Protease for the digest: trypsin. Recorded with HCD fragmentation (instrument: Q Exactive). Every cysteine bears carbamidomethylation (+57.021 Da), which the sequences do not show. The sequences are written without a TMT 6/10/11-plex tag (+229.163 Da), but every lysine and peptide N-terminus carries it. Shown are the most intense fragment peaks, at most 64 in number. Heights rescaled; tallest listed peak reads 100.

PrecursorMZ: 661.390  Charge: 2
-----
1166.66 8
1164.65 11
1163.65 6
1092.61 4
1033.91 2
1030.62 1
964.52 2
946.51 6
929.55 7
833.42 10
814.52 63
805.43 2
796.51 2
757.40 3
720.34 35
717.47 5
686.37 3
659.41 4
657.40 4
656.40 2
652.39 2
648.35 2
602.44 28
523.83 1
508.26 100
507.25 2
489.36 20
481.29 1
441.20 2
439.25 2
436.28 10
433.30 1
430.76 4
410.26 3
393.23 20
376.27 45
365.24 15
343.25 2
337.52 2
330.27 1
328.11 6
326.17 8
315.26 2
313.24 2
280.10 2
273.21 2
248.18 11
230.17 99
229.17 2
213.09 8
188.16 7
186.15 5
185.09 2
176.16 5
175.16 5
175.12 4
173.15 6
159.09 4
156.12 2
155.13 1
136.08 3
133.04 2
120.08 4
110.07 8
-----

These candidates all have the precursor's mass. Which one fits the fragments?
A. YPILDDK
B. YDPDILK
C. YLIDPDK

It is B, YDPDILK. Totals of matched b and y ions: 4 for A, 11 for B and 4 for C.

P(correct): 99%
Ions assigned:
136.08  imm Y
185.09  int DP-CO
213.09  int DP
230.17  whole tag
326.17  int PDI
328.11  int DPD
365.24  a1
376.27  y1
393.23  b1
439.25  int PDIL
441.20  int DPDI
489.36  y2
508.26  b2
602.44  y3
652.39  parent-H2O^2
717.47  y4
720.34  b4
796.51  y5-H2O
805.43  a5
814.52  y5
833.42  b5
929.55  y6
946.51  b6